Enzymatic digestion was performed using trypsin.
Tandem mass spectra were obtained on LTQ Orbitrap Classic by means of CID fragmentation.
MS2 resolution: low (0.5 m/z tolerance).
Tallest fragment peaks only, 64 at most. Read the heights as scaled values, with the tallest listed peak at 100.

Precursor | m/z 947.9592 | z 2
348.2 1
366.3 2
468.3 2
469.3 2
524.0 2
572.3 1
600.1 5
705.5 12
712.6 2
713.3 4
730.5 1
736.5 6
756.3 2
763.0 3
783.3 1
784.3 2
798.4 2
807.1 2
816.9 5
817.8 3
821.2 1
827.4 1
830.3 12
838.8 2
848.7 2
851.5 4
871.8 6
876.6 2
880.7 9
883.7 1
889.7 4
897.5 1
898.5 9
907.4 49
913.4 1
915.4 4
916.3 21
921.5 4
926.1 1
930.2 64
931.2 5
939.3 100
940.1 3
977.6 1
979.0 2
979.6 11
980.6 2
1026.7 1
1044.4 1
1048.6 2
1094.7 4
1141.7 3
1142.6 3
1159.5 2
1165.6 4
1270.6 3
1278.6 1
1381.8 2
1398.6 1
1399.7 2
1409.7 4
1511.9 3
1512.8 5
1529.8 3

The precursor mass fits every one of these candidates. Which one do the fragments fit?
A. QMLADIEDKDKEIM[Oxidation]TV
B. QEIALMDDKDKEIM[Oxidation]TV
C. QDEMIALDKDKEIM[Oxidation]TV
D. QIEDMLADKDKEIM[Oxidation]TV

D; QIEDMLADKDKEIM[Oxidation]TV. Matched fragment ions of the b and y series: 12 for A, 13 for B, 13 for C and 19 for D.

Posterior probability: 99%
Labelled peaks: parent-H2O²⁺ = 939.3 | b8 = 916.3 | b14-H2O²⁺ or b14-NH3²⁺ = 830.3 | y12²⁺ = 705.5 | y8 = 979.6 | b15-H2O²⁺ = 880.7 | b8-H2O = 898.5 | y6 = 736.5 | b13-NH3 = 1512.8 | b5-NH3 = 600.1 | y9 = 1094.7 | y12 = 1409.7 | b6-NH3 = 713.3 | y7 = 851.5 | y10 = 1165.6 | b13-H2O = 1511.9 | y13²⁺ = 763.0 | b11-NH3 = 1270.6 | b10-NH3 = 1142.6 | b10-H2O = 1141.7 | b13 = 1529.8 | b7-NH3 = 784.3 | b4-NH3 = 469.3 | b4-H2O = 468.3 | b12-NH3 = 1399.7 | y8 13C = 980.6